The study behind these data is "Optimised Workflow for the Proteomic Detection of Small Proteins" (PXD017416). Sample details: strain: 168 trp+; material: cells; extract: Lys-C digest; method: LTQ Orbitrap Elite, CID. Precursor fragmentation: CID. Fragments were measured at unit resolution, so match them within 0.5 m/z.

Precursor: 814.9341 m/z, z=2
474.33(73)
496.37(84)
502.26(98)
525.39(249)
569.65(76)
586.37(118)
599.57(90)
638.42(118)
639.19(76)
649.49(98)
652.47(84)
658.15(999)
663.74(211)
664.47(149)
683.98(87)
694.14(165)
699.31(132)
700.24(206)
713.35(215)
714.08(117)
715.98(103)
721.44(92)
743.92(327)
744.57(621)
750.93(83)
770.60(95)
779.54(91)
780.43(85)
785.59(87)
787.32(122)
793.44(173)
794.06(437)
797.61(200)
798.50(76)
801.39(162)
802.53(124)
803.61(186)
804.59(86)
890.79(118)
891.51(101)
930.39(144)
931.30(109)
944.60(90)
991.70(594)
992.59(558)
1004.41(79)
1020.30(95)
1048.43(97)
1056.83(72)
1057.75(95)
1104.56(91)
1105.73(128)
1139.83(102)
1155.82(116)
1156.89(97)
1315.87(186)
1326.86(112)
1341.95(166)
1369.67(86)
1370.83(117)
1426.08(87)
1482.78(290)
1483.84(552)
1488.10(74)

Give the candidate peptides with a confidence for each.
1. [Carbamyl]-VGDPLITC[Carbamidomethyl]DLELIK (probable)

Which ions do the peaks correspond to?
496.37  y8++
502.26  y4
525.39  b5
638.42  b6
658.15  y11++
721.44  b7-H2O
743.92  y13++
890.79  y7
991.70  y8
1104.56  y9
1369.67  b12
1482.78  b13

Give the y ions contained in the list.
y4, y7, y8, y9, y11 and y13.

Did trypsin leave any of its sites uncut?
No site was missed.